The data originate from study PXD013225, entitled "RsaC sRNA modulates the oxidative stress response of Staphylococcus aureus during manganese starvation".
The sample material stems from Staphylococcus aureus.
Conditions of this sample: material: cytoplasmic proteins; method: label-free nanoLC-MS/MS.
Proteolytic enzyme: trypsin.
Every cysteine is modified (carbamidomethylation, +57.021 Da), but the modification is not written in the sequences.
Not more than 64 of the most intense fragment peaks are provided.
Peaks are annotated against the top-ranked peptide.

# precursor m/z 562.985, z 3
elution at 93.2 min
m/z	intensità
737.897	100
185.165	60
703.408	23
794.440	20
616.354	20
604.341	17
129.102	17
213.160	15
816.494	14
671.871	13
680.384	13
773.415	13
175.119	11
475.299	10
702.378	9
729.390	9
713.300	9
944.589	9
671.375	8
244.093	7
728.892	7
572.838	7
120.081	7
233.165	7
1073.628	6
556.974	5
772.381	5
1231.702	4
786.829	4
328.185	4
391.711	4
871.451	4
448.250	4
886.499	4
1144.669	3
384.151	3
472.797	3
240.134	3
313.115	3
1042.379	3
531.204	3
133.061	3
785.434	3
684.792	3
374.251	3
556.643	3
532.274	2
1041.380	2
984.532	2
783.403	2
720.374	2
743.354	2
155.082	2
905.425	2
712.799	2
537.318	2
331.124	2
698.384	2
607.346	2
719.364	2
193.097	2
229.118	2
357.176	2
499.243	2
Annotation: [(175.119, "y1"), (185.165, "a2"), (213.160, "b2"), (229.118, "internal ID"), (244.093, "internal DQ"), (313.115, "internal DQS-H2O"), (328.185, "b3"), (331.124, "internal DQS"), (357.176, "internal IDQ"), (374.251, "y3"), (472.797, "y8++"), (475.299, "y4"), (537.318, "y9++"), (572.838, "y10++"), (604.341, "y5"), (607.346, "y11-H2O++"), (616.354, "y11++"), (671.375, "y12-H2O++"), (671.871, "y12-NH3++"), (680.384, "y12++"), (703.408, "y6"), (728.892, "y13-H2O++"), (729.390, "y13-NH3++"), (737.897, "y13++"), (743.354, "b7"), (785.434, "y14-H2O++"), (794.440, "y14++"), (816.494, "y7"), (871.451, "b8"), (944.589, "y8"), (984.532, "b9"), (1073.628, "y9"), (1144.669, "y10"), (1231.702, "y11")]
Call: VIDQSAEKIVETAKR 99%
Mods: none
Chemical formula: C72H127N21O25
Calculated mass: 1685.9312 Da
Backbone bonds with an ion: 13 of 14
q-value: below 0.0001
Protein: Small ribosomal subunit protein uS10 (rpsJ, Q931G5)
Location: 17-31
Residues the ladder does not order: A13-K14